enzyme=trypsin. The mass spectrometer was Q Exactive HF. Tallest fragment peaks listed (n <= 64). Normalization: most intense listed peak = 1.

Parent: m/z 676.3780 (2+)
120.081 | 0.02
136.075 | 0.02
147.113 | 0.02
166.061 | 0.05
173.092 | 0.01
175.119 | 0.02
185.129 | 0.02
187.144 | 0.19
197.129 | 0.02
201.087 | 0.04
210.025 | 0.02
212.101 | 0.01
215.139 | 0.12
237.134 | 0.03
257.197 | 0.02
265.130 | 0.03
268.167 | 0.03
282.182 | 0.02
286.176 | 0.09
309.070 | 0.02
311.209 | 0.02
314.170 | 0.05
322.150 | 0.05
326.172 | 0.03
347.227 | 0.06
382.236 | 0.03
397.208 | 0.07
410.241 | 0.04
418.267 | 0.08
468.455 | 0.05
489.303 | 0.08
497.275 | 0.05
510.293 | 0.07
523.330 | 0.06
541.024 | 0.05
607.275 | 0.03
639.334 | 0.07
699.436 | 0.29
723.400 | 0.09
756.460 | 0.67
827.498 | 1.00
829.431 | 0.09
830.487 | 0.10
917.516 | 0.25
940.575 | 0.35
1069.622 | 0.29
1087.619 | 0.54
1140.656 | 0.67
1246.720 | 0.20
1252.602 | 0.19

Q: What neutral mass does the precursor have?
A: Using (m/z − 1.00728) × 2, the mass is 1350.741 Da.

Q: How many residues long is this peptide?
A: Its length is 13 residues.

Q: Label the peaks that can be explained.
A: y1 +R (175.119) | y8 (830.487) | y9 +S (917.516) | y11 +GI (1087.619) | b1 +[Formyl]-H (166.061) | b2 +V (265.130) | b3 +G (322.150) | y11-H2O (1069.622) | a2 (237.134) | int GLP (268.167) | immonium F (120.081)

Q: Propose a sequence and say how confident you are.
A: [Formyl]-HVGISGLPLGAFR
Estimated confidence: strong

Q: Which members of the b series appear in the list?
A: b1, b2 and b3.